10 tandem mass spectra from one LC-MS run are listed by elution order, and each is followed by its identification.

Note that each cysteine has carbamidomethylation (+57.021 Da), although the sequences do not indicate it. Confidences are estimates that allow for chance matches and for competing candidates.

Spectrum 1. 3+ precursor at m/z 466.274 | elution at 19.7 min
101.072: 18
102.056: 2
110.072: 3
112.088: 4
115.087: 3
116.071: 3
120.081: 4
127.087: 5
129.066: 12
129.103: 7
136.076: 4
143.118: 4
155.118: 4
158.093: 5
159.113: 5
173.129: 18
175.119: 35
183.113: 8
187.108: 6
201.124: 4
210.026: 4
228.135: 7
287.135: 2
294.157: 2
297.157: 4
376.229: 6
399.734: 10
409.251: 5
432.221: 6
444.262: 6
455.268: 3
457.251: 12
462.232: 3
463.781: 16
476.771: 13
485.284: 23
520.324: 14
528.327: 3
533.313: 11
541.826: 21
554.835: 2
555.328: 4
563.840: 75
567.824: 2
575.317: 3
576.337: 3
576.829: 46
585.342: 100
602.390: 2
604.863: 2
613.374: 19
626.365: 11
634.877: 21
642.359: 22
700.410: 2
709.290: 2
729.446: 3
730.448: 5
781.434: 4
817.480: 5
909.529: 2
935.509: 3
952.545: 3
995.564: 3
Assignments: 175.119 y1; 432.221 y4; 642.359 y6; 399.734 y7++; 485.284 y8++; 541.826 y9++; 585.342 y10++; 634.877 y11++; 129.066 b2; 228.135 b3; 158.093 y1-NH3; 287.135 y2-NH3; 781.434 y7-NH3; 476.771 y8-NH3++; 533.313 y9-NH3++; 576.337 y10-H2O++; 576.829 y10-NH3++; 626.365 y11-NH3++; 297.157 b4-H2O; 101.072 a2; 159.113 int VS-CO; 173.129 int SI-CO; 183.113 int SI-H2O; 187.108 int VS; 201.124 int SI; 528.327 int SIK[Carbamyl]R; 102.056 immonium E; 112.088 immonium R-NH3
Top candidate: GAVSIK[Carbamyl]RPLGAER
Reliability: highly likely, 85%
Alternatives: none

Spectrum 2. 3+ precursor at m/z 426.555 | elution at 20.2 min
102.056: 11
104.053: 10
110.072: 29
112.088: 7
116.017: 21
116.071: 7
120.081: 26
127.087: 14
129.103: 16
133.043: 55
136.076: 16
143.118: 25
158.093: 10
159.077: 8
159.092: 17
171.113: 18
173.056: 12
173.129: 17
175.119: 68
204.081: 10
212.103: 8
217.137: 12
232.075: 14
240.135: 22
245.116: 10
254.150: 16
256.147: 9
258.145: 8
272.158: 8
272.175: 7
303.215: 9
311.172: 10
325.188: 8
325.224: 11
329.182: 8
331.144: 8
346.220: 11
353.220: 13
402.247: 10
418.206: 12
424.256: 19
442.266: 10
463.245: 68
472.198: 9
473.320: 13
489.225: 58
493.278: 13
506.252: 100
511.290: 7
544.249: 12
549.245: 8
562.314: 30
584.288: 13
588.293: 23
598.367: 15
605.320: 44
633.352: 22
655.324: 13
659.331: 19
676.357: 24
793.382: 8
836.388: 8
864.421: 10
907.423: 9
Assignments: 175.119 y1; 346.220 y2; 506.252 y3; 605.320 y4; 676.357 y5; 836.388 y6; 907.423 y7; 171.113 b2; 272.158 b3; 442.266 b5; 158.093 y1-NH3; 489.225 y3-NH3; 245.116 y3-NH3++; 588.293 y4-NH3; 659.331 y5-NH3; 254.150 b3-H2O; 353.220 b4-H2O; 424.256 b5-H2O; 584.288 b6-H2O; 655.324 b7-H2O; 143.118 a2; 159.077 int GT; 204.081 int AC-CO; 232.075 int AC; 240.135 int GTV-H2O; 258.145 int GTV; 329.182 int GTVA; 331.144 int VAC; 112.088 immonium R-NH3; 133.043 immonium C(cam)
Top candidate: LGTVACAVCK[Carbamyl]R
Reliability: highly likely, 90%
Alternatives: none

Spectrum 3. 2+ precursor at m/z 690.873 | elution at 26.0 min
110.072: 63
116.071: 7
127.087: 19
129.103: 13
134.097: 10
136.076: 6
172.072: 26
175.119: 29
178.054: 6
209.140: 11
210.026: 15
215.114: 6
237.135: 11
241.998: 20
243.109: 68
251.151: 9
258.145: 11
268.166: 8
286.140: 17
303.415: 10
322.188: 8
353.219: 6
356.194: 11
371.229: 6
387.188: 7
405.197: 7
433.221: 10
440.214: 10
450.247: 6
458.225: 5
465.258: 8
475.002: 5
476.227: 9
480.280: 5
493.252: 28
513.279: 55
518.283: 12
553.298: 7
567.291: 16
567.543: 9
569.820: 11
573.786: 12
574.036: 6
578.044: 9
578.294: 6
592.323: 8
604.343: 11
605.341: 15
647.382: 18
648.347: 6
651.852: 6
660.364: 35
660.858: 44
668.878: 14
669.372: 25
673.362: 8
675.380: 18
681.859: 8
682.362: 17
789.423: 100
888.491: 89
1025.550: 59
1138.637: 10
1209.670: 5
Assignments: 175.119 y1; 604.343 y6; 675.380 y7; 789.423 y8; 888.491 y9; 1025.550 y10; 513.279 y10++; 1138.637 y11; 569.820 y11++; 1209.670 y12; 605.341 y12++; 172.072 b1; 243.109 b2; 356.194 b3; 493.252 b4; 592.323 b5; 215.114 a2; 465.258 a4; 682.362 precursor-NH3++; 209.140 int HV-CO; 237.135 int HV; 251.151 int LH; 322.188 int ALH; 110.072 immonium H
Top candidate: [Carbamyl]-QALHVNASSAIAR
Reliability: highly likely, 90%
Alternatives: none

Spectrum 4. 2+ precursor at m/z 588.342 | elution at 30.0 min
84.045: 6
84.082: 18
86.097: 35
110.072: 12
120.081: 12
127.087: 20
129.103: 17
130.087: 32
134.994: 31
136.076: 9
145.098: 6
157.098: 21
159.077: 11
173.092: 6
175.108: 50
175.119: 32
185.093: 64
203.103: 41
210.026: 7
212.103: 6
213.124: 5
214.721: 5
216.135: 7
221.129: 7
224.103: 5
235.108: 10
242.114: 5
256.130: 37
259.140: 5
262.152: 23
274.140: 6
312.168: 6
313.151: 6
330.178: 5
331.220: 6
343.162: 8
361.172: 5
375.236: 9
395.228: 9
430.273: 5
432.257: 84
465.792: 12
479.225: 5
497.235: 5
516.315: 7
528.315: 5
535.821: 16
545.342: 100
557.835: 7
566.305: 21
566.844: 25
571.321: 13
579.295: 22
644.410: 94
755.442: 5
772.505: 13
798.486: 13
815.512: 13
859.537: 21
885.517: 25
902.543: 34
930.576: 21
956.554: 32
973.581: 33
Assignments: 175.119 y1; 262.152 y2; 375.236 y3; 432.257 y4; 545.342 y5; 644.410 y6; 815.512 y7; 902.543 y8; 973.581 y9; 203.103 b2; 274.140 b3; 361.172 b4; 528.315 y5-NH3; 798.486 y7-NH3; 885.517 y8-NH3; 956.554 y9-NH3; 185.093 b2-H2O; 256.130 b3-H2O; 343.162 b4-H2O; 175.108 a2; 145.098 int TA-CO; 159.077 int AS; 173.092 int TA; 259.140 int SK[Carbamyl]; 312.168 int ASK[Carbamyl]-H2O; 330.178 int ASK[Carbamyl]; 86.097 immonium L/I
Top candidate: TTASK[Carbamyl]VLGLSR
Reliability: highly likely, 90%
Alternatives: none

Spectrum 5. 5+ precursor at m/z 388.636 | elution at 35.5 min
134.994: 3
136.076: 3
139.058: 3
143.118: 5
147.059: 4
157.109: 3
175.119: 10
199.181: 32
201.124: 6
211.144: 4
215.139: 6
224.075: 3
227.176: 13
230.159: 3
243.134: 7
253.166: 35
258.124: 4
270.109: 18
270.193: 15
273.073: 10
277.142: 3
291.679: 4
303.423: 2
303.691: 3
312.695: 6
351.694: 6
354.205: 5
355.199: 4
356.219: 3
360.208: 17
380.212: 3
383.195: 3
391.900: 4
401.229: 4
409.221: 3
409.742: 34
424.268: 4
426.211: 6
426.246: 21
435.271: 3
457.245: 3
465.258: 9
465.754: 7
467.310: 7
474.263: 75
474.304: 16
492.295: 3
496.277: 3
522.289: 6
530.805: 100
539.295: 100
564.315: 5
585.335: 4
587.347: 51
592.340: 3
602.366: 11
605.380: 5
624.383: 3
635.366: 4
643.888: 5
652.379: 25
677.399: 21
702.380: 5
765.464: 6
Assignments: 175.119 y1; 426.246 y4; 291.679 y5++; 360.208 y6++; 409.742 y7++; 474.263 y8++; 530.805 y9++; 354.205 y9+++; 587.347 y10++; 391.900 y10+++; 643.888 y11++; 270.193 b2; 424.268 b4; 539.295 b5; 652.379 b6; 765.464 b7; 157.109 y1-H2O; 409.221 y4-NH3; 702.380 y6-NH3; 351.694 y6-NH3++; 401.229 y7-NH3++; 465.258 y8-H2O++; 465.754 y8-NH3++; 522.289 y9-NH3++; 253.166 b2-NH3; 624.383 a6; 199.181 int II-CO; 215.139 int LE-CO; 227.176 int II; 243.134 int LE; 270.109 int PGD; 356.219 int LLE; 383.195 int PGDI; 426.211 int RPGD; 496.277 int PGDII
Top candidate: LRPGDIILLEVHRPGPR isolated at M+1
Reliability: almost certain, 99%
Alternatives: none

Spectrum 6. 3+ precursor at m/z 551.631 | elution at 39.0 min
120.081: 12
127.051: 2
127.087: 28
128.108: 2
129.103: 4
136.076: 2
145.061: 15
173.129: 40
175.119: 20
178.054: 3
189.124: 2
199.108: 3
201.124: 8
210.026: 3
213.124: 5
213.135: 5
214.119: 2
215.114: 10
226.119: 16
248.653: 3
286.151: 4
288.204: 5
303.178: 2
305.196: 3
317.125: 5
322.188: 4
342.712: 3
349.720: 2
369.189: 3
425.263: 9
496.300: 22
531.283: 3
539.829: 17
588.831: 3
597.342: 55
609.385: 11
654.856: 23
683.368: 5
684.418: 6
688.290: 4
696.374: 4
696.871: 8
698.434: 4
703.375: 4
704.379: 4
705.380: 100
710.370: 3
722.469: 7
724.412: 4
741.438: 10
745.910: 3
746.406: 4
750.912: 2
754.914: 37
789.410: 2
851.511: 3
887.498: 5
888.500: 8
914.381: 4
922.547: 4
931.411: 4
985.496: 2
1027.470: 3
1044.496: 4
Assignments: 175.119 y1; 288.204 y2; 425.263 y3; 213.135 y3++; 496.300 y4; 248.653 y4++; 609.385 y5; 305.196 y5++; 722.469 y6; 851.511 y7; 922.547 y8; 539.829 y9++; 597.342 y10++; 654.856 y11++; 705.380 y12++; 754.914 y13++; 145.061 b1; 931.411 b8; 1044.496 b9; 588.831 y10-NH3++; 696.374 y12-H2O++; 696.871 y12-NH3++; 745.910 y13-H2O++; 746.406 y13-NH3++; 226.119 b2-H2O; 914.381 b8-NH3; 1027.470 b9-NH3; 173.129 int VT-CO; 201.124 int VT; 322.188 int LAH
Top candidate: [Carbamyl]-TVTDDRAELLAHLR
Reliability: highly likely, 90%
Alternatives: none

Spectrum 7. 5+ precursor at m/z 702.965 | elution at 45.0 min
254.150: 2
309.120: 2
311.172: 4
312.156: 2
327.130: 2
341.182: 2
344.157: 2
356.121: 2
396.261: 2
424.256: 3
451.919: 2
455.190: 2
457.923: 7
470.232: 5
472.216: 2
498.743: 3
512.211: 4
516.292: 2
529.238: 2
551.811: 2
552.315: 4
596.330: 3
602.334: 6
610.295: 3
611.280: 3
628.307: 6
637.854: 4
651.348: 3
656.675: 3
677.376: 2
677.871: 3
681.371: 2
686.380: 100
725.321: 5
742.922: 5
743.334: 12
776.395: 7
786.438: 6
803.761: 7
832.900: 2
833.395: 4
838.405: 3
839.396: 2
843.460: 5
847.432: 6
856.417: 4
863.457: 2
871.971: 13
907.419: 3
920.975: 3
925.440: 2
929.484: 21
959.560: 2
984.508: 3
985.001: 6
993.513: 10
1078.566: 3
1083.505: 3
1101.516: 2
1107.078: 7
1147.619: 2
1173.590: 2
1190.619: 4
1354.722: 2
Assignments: 551.811 y10++; 602.334 y11++; 637.854 y12++; 686.380 y13++; 457.923 y13+++; 742.922 y14++; 786.438 y15++; 843.460 y16++; 871.971 y17++; 929.484 y18++; 993.513 y19++; 1078.566 y21++; 1107.078 y22++; 803.761 y24+++; 344.157 b3; 472.216 b4; 529.238 b5; 628.307 b6; 743.334 b7; 856.417 b8; 1101.516 b11; 596.330 y5-NH3; 1354.722 y13-NH3; 677.376 y13-H2O++; 677.871 y13-NH3++; 863.457 y17-NH3++; 920.975 y18-NH3++; 984.508 y19-H2O++; 985.001 y19-NH3++; 327.130 b3-NH3; 455.190 b4-NH3; 512.211 b5-NH3; 610.295 b6-H2O; 611.280 b6-NH3; 725.321 b7-H2O; 838.405 b8-H2O; 839.396 b8-NH3; 1083.505 b11-H2O; 254.150 int PVG; 311.172 int PVGG; 341.182 int GSPV; 424.256 int PVGGI; 552.315 int PVGGIQ
Top candidate: QSQQGVDITGSPVGGIQN[Deamidated]GNSIPATAYGVVPANRR isolated at M+1
Reliability: highly likely, 90%
Alternatives: none

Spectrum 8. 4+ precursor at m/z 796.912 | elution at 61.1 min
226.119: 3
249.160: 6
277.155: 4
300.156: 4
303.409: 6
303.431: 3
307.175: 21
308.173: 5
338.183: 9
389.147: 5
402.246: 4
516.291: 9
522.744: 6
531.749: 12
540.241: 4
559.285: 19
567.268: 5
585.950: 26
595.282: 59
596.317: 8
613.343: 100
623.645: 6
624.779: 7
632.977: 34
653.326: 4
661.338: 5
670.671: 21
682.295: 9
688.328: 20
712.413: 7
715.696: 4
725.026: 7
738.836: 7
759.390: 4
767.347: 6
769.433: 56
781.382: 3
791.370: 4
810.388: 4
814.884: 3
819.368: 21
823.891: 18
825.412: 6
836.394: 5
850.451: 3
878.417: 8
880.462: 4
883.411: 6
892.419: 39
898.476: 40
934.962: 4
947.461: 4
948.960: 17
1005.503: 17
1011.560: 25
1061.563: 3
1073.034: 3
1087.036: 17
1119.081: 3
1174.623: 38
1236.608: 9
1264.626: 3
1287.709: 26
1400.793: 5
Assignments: 402.246 y3; 516.291 y4; 613.343 y5; 307.175 y5++; 712.413 y6; 769.433 y7; 898.476 y8; 1011.560 y9; 1174.623 y10; 1287.709 y11; 1400.793 y12; 1061.563 y19++; 1119.081 y20++; 559.285 b5; 688.328 b6; 819.368 b7; 947.461 b8; 531.749 b9++; 567.268 b10++; 624.779 b11++; 682.295 b12++; 738.836 b13++; 823.891 b15++; 892.419 b16++; 595.282 b16+++; 948.960 b17++; 632.977 b17+++; 1005.503 b18++; 670.671 b18+++; 1087.036 b19++; 725.026 b19+++; 1236.608 b22++; 596.317 y5-NH3; 880.462 y8-H2O; 522.744 b9-H2O++; 814.884 b15-H2O++; 883.411 b16-H2O++; 791.370 a7; 249.160 int LY-CO; 277.155 int LY; 300.156 int LEG; 308.173 int IGH
Top candidate: SRSIDEMKDADDLIGHILYLEGVPNVQR isolated at M+1
Reliability: almost certain, 98%
Alternatives: none

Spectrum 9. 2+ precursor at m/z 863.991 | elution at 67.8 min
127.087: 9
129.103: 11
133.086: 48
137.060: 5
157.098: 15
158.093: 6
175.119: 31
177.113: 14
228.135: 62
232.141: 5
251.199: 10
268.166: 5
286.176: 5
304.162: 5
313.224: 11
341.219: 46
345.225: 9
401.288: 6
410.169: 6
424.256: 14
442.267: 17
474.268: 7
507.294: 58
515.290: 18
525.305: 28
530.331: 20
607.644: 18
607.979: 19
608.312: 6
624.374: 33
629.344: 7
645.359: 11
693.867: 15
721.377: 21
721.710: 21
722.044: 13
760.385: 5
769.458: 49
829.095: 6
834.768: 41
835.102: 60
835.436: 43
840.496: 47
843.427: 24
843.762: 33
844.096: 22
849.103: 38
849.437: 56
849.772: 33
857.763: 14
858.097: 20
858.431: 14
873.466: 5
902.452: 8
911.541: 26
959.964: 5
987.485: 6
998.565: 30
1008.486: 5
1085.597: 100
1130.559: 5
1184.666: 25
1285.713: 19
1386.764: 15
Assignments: 175.119 y1; 232.141 y2; 345.225 y3; 474.268 y4; 769.458 y7; 840.496 y8; 911.541 y9; 998.565 y10; 1085.597 y11; 1184.666 y12; 1285.713 y13; 1386.764 y14; 157.098 b1; 228.135 b2; 341.219 b3; 442.267 b4; 158.093 y1-NH3; 424.256 b4-H2O; 525.305 b5-H2O; 624.374 b6-H2O; 129.103 a1; 313.224 a3; 268.166 int APV; 286.176 int ALT
Top candidate: [Carbamyl]-LALTTVSSAAPVVELGR
Reliability: highly likely, 90%
Alternatives: none

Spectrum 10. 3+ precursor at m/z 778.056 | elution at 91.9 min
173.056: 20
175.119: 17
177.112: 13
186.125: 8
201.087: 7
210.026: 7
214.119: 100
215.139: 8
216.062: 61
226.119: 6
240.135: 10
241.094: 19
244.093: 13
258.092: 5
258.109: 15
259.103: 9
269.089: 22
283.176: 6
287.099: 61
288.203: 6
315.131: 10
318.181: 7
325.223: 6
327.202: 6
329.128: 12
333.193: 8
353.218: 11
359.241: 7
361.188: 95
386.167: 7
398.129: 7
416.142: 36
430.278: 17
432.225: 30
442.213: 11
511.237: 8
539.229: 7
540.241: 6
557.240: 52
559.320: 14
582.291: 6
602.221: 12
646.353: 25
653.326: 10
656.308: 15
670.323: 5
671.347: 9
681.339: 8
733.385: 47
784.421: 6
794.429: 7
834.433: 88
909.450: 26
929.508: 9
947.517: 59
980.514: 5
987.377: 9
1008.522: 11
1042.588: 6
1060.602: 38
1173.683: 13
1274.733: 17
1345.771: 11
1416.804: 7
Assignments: 175.119 y1; 288.203 y2; 359.241 y3; 430.278 y4; 559.320 y5; 646.353 y6; 733.385 y7; 834.433 y8; 947.517 y9; 1060.602 y10; 1173.683 y11; 1274.733 y12; 1345.771 y13; 1416.804 y14; 216.062 b2; 287.099 b3; 416.142 b4; 602.221 b5; 987.377 b9; 929.508 y9-H2O; 1042.588 y10-H2O; 269.089 b3-H2O; 398.129 b4-H2O; 259.103 a3; 201.087 int AE; 215.139 int TL; 244.093 int DQ; 258.109 int GAE; 315.131 int ADQ; 386.167 int ADQA
Top candidate: [Carbamyl]-DGAEWADQAATLLLTSSEAAIR
Reliability: highly likely, 85%
Alternatives: none

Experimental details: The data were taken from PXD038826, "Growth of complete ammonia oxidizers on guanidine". Organism(s): Candidatus Nitrospira inopinata. Cells lysed in urea/thiourea, reduced with DTT, alkylated with iodoacetamide, trypsin digested, desalted on C18 ZipTips; nanoLC-MS on Q Exactive HF, Orbitrap MS 350-1550 m/z at 120,000 resolution. enzyme=trypsin. Mass spectrometer Q Exactive HF, fragmentation HCD.